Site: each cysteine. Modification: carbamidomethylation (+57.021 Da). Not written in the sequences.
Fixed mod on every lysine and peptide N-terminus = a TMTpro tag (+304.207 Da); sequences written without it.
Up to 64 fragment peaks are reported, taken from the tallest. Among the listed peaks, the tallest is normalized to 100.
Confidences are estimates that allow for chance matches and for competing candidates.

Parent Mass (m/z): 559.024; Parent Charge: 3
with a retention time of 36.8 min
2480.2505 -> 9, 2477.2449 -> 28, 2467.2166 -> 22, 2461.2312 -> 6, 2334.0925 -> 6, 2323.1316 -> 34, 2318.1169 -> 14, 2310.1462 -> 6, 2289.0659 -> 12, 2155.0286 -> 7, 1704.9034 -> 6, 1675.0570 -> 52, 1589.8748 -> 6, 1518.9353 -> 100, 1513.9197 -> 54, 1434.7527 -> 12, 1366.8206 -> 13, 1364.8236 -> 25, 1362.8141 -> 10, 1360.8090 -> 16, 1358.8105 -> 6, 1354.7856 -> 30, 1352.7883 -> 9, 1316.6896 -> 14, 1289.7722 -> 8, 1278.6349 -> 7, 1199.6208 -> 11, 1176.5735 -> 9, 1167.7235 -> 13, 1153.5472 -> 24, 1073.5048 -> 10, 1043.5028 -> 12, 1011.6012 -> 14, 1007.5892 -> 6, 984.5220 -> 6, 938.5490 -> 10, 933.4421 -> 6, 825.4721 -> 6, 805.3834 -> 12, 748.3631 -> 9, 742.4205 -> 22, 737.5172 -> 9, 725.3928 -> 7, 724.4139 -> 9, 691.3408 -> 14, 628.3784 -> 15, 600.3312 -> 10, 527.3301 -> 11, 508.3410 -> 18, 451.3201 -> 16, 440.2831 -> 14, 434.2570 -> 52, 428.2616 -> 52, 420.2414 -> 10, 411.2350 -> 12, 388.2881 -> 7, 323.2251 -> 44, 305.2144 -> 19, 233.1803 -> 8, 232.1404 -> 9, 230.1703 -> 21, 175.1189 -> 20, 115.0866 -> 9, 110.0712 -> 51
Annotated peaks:
* 1675.06 = p
* 305.21 = intact tag
* 508.34 = y(2)
* 451.32 = y(1)
* 1167.72 = b(5)
* 938.55 = y(6)
* 724.41 = y(4)
* 737.52 = b(1)
* 825.47 = y(5)
Peptide: KLTTDGK [0.90]
Molecular formula: C56[13C]21H134N12[15N]6O21 | Explained intensity: 14% | Cleavages seen: 5 of 6 | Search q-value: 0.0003 | Protein's organism: Rattus norvegicus | Precursor neutral mass: 1674.050 Da
Likely co-fragmented peptide: EPCGGQNTVPGVR [z=3] - y(1) 175.12, y(4) 428.26, y(5) 527.33, y(6) 628.38, b(3) 691.34, y(7) 742.42, b(4) 748.36, b(5) 805.38, b(6) 933.44, y(10) 984.52

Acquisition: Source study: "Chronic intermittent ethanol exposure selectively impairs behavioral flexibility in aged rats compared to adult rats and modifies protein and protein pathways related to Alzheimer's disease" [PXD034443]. The sample originates from Rattus norvegicus. Sample details: material: hippocampus; time: young adult (8 weeks old at start); tmt mix: ethanol gavage and water gavage rats; fraction: 15. The digest was prepared with trypsin. Instrument | Q Exactive HF.